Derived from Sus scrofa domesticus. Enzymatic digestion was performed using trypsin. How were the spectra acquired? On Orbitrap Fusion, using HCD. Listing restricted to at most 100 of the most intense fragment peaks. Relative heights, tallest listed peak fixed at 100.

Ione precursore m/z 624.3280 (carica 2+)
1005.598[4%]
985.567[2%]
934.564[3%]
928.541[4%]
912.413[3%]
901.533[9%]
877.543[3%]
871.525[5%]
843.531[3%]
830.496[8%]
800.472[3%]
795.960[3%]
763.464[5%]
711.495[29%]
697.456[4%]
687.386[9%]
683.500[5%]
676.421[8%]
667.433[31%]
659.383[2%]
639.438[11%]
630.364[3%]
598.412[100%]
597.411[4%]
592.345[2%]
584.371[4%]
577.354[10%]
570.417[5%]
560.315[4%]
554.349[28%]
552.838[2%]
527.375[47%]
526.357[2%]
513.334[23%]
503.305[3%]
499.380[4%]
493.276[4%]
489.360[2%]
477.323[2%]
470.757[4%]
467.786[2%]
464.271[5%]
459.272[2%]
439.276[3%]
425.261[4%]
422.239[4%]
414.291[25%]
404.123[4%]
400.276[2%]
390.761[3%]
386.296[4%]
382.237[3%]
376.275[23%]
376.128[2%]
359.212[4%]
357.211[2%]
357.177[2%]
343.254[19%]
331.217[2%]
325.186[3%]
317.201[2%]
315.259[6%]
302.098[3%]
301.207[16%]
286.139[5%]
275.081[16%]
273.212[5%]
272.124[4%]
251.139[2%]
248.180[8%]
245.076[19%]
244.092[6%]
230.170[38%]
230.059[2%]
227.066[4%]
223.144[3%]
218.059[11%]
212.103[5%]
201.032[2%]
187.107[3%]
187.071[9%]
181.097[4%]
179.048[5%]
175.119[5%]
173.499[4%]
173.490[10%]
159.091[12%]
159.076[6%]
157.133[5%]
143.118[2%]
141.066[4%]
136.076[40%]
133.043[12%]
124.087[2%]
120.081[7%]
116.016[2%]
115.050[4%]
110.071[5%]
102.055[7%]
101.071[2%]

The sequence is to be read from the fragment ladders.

The uncharged mass of the precursor at m/z 624.3280 (2+) is 1246.641 Da.

In the b series, reading runs from the N-terminus and begins at a proton (1.007):
b1 301.207: +300.200 = A with the terminal +229.16
b2 414.291: +113.084 = L/I
b3 527.375: +113.084 = L/I
b4 598.412: +71.037 = A
b5 711.495: +113.083 = L/I
b6 871.525: +160.030 = C(+57.02)
b7 928.541: +57.016 = G
b8 985.567: +57.026 = G
Last b -> MH+ - H2O (whole peptide): 244.07 = a gap that may be D + E, or M(+15.99) + P (this step gives no order)

These steps get as far as [+229.1629]-ALLALC[+57.0215]GG[244.07 Da], leaving the gaps open. Any L could be I.

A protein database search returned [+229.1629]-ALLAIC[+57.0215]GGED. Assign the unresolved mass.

ED weighs 244.070, for the gap of 244.07.
Its calculated mass is 1246.643 Da, and the precursor gives 1246.641.

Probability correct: 99%
Matched peaks: 102.055 (imm E), 133.043 (imm C(cam)), 230.170 (tag ion), 244.092 (GGE internal), 245.076 (y2-H2O), 273.212 (a1), 275.081 (C[+57.0215]GG internal), 301.207 (b1), 302.098 (y3-H2O), 386.296 (a2), 404.123 (C[+57.0215]GGE internal), 414.291 (b2), 499.380 (a3), 527.375 (b3), 570.417 (a4), 598.412 (b4), 683.500 (a5), 711.495 (b5), 843.531 (a6), 871.525 (b6), 928.541 (b7), 985.567 (b8)
Probably mixed in: [+229.1629]-SFLVWVNEEDHLR [z=3] - 175.119 (y1), 425.261 (y3), 464.271 (b2), 577.354 (b3), 676.421 (b4), 912.413 (y7)